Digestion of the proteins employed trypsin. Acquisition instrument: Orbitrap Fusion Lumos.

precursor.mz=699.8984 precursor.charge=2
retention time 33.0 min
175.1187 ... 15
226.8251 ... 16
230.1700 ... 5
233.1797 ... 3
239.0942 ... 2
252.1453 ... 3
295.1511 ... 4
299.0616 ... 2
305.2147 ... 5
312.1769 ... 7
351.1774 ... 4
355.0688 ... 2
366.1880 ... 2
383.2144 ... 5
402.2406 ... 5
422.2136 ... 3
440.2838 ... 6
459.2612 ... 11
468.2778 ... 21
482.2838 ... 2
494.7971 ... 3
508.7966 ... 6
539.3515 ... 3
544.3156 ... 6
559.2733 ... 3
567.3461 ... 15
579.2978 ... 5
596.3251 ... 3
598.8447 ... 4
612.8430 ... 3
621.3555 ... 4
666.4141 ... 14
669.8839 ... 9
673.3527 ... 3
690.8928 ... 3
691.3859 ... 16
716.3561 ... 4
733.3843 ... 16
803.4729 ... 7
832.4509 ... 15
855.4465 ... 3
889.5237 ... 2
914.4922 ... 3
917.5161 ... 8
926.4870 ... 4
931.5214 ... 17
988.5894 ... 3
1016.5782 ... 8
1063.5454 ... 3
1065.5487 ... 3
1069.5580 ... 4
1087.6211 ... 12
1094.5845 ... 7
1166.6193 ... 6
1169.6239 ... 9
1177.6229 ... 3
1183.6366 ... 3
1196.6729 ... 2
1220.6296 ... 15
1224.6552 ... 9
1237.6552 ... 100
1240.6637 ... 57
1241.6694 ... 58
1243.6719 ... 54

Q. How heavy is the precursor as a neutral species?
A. The expression (m/z − 1.00728) × 2 evaluates to 1397.782 Da.

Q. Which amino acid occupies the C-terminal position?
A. Arginine, written R.

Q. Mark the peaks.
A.
| m/z | ion |
|---|---|
| 175.1187 | y1+ |
| 312.1769 | y2+ |
| 383.2144 | y3+ |
| 482.2838 | y4+ |
| 596.3251 | y5+ |
| 733.3843 | y6+ |
| 832.4509 | y7+ |
| 931.5214 | y8+ |
| 468.2778 | b1+ |
| 567.3461 | b2+ |
| 666.4141 | b3+ |
| 803.4729 | b4+ |
| 402.2406 | b4++ |
| 917.5161 | b5+ |
| 459.2612 | b5++ |
| 1016.5782 | b6+ |
| 508.7966 | b6++ |
| 1087.6211 | b7+ |
| 544.3156 | b7++ |
| 612.8430 | b8++ |
| 295.1511 | y2-NH3+ |
| 366.1880 | y3-NH3+ |
| 579.2978 | y5-NH3+ |
| 716.3561 | y6-NH3+ |
| 914.4922 | y8-NH3+ |
| 440.2838 | a1+ |
| 539.3515 | a2+ |
| 889.5237 | a5+ |
| 988.5894 | a6+ |
| 690.8928 | prec-H2O++ |
| 691.3859 | prec-NH3++ |
| 351.1774 | VHN internal |
| 422.2136 | HNVA internal |
| 305.2147 | intact tag |

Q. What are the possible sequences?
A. (tmtpro)-YVVHNVAHR
Match probability: 99%

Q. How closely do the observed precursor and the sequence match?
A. Taking 699.8999 as the calculated m/z, the error equals -2.2 ppm.

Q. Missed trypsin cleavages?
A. No.